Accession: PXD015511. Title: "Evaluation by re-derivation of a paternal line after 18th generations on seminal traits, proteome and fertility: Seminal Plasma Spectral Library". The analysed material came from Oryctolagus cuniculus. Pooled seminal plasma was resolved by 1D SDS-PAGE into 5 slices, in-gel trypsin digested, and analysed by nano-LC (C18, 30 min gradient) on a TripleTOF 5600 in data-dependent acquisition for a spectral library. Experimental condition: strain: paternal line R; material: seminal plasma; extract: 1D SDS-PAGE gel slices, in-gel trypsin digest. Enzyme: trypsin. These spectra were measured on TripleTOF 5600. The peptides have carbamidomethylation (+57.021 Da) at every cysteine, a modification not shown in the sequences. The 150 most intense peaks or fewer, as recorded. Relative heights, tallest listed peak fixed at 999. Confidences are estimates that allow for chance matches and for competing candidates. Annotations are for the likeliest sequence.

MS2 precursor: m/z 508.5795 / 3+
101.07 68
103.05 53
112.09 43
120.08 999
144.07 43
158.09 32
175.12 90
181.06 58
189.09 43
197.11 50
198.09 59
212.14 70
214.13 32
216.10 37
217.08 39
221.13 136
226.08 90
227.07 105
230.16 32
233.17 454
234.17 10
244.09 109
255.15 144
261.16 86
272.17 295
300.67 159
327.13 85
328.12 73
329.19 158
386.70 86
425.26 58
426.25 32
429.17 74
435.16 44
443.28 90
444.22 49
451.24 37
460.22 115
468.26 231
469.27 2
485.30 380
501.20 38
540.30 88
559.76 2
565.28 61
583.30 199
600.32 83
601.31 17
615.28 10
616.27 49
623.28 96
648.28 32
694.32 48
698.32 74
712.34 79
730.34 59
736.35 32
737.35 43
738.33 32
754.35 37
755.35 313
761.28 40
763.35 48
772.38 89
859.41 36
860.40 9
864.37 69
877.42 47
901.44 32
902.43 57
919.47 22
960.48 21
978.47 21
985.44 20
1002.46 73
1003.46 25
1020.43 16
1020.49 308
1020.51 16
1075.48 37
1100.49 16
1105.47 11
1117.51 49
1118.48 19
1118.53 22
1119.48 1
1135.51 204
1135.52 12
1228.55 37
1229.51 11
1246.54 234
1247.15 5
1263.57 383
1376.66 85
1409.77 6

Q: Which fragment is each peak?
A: 175.12 y1 +R, 272.17 y2 +P, 485.30 y4 +GR, 600.32 y5 +D, 300.67 y5++, 772.38 y7 +GD, 386.70 y7++, 460.22 y8++ +F, 1020.49 y9 +T, 1135.51 y10 +D, 1263.57 y11 +Q, 1376.66 y12 +L, 261.16 b2 +FL, 158.09 y1-NH3, 255.15 y2-NH3, 468.26 y4-NH3, 583.30 y5-NH3, 698.32 y6-NH3, 754.35 y7-H2O, 755.35 y7-NH3, 901.44 y8-H2O, 902.43 y8-NH3, 1002.46 y9-H2O, 1117.51 y10-H2O, 1118.48 y10-NH3, 1246.54 y11-NH3, 623.28 y11-H2O++, 233.17 a2, 216.10 int. QD-CO, 244.09 int. QD, 101.07 Q immonium, 120.08 F immonium, 234.17 a2 isotope, 469.27 y4-NH3 isotope, 1003.46 y9-H2O isotope, 1119.48 y10-NH3 isotope

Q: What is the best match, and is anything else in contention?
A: FLQDTFGDDGRPR
Conf.: confident

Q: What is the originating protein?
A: Alpha-mannosidase (A0A5F9C1A5), residues 192 to 204 (not unique: other genes encoding it, 21).

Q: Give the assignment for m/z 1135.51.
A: The peak at m/z 1135.51 belongs to y10, i.e. the last 10 residues (DTFGDDGRPR), charge 1+.